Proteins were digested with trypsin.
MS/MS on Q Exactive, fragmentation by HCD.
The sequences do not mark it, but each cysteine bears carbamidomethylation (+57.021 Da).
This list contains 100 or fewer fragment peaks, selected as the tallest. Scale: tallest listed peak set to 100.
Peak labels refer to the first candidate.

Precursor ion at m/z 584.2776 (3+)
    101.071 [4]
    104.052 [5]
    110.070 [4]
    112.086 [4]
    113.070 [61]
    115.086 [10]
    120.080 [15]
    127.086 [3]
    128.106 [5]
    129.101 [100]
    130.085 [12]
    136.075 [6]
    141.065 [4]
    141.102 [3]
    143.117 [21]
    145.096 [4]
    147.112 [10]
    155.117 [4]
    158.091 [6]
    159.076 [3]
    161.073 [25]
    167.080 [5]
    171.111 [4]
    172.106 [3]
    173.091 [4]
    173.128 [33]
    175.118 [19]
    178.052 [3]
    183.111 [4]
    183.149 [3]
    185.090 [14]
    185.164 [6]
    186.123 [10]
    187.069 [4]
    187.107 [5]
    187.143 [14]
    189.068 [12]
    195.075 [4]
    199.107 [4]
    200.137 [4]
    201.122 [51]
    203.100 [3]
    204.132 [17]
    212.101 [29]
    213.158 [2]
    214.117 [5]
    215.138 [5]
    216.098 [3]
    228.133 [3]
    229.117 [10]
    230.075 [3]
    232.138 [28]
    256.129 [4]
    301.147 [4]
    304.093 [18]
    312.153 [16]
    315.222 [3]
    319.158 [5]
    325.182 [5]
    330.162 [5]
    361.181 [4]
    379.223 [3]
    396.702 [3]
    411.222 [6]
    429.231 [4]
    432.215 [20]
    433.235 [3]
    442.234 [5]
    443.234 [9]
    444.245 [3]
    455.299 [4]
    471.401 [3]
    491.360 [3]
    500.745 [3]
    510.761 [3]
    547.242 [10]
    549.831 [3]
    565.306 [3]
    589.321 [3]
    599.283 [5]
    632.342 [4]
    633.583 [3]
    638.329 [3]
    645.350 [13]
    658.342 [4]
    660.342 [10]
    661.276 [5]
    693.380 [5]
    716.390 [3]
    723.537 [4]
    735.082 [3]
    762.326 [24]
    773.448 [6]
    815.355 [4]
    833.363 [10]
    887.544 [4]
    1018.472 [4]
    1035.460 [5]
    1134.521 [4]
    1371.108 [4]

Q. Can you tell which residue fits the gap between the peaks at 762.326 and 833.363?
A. The difference is 71.037, which corresponds to alanine (A), residue mass 71.037.

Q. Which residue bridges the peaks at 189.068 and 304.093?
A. A gap of 115.025 fits aspartate (D), residue mass 115.027.

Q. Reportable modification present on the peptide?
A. The answer is no.

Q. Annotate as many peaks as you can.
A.
- 175.12: y1
- 232.14: y2
- 361.18: y3
- 432.22: y4
- 547.24: y5
- 661.28: y6
- 762.33: y7
- 833.36: y8
- 1035.46: y10
- 1134.52: y11
- 189.07: b2
- 304.09: b3
- 158.09: y1-NH3
- 815.36: y8-H2O
- 599.28: b6-H2O
- 161.07: a2
- 312.15: internal DIT-H2O
- 330.16: internal DIT
- 429.23: internal DITV
- 104.05: imm(M)
- 112.09: imm(R-NH3)

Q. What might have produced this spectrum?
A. {"GMDITVVTTATNDAEGR": "99%"}

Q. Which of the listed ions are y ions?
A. y1, y2, y3, y4, y5, y6, y7, y8, y10 and y11.

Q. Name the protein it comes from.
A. Large ribosomal subunit protein uL5 (rplE, Q9L0C8), residues 156 to 172.